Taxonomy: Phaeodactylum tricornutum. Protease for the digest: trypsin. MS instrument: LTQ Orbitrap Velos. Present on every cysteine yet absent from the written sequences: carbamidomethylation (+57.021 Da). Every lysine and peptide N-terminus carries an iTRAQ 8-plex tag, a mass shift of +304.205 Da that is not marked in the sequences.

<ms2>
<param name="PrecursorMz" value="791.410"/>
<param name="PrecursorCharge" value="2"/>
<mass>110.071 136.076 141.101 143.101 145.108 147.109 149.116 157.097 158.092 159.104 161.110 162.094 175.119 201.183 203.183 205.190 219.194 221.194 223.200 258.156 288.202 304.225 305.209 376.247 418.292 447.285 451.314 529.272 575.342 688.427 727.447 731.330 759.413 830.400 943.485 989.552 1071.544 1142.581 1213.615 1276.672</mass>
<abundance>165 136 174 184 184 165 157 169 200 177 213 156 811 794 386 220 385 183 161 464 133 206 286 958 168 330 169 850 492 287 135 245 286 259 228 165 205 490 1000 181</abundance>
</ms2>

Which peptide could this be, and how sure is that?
{"AAQLVSDAAEM[Oxidation]R": 0.99}

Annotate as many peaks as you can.
158.092 -> y1-NH3, 175.119 -> y1, 258.156 -> y2-CH4SO, 305.209 -> cleaved tag, 376.247 -> b1, 447.285 -> b2, 529.272 -> y5-CH4SO, 575.342 -> b3, 688.427 -> b4, 731.330 -> y7-CH4SO, 759.413 -> parent-CH4SO^2, 830.400 -> y8-CH4SO, 943.485 -> y9-CH4SO, 989.552 -> b7, 1071.544 -> y10-CH4SO, 1142.581 -> y11-CH4SO

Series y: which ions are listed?
y1.

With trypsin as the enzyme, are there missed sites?
Zero.

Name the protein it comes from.
CAP-Gly domain-containing protein (PHATR_46726, B5Y3L1), residues 673 to 684.

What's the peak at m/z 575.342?
Peak at m/z 575.342, assigned b3: the first 3 residues (AAQ), charge 1+.